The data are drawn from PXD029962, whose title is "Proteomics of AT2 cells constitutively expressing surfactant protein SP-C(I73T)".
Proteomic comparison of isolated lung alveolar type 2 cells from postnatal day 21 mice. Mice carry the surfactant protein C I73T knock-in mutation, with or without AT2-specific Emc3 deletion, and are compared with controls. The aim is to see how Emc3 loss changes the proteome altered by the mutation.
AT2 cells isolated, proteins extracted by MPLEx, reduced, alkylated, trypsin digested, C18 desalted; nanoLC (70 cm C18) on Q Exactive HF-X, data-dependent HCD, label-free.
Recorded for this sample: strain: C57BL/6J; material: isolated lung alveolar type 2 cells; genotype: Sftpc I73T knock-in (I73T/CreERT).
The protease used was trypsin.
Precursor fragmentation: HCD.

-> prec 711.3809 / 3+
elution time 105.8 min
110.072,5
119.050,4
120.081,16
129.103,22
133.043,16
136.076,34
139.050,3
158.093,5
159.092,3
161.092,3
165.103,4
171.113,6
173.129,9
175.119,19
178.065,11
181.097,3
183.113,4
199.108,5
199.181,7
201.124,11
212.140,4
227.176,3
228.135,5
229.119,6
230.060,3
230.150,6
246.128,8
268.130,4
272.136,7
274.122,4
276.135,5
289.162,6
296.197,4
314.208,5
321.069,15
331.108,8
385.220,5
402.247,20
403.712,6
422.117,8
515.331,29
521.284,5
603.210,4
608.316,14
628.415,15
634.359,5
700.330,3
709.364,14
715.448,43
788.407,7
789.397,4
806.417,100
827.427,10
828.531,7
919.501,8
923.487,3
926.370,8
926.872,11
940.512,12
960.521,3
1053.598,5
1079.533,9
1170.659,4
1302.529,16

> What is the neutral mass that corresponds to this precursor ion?
By the relation M = (m/z − 1.00728) × 3, M is 2131.121 Da.

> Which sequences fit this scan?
{"VKQENLDLIC(+57.02)IPTSFQAR": 0.99}

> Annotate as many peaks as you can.
120.081 is imm(F) | 133.043 is imm(C(cam)) | 158.093 is y1-NH3 | 175.119 is y1 | 403.712 is y7++ | 521.284 is y4 | 608.316 is y5 | 709.364 is y6 | 788.407 is y7-H2O | 789.397 is y7-NH3 | 806.417 is y7 | 827.427 is b7 | 919.501 is y8 | 923.487 is b8-NH3 | 940.512 is b8 | 1053.598 is b9 | 1079.533 is y9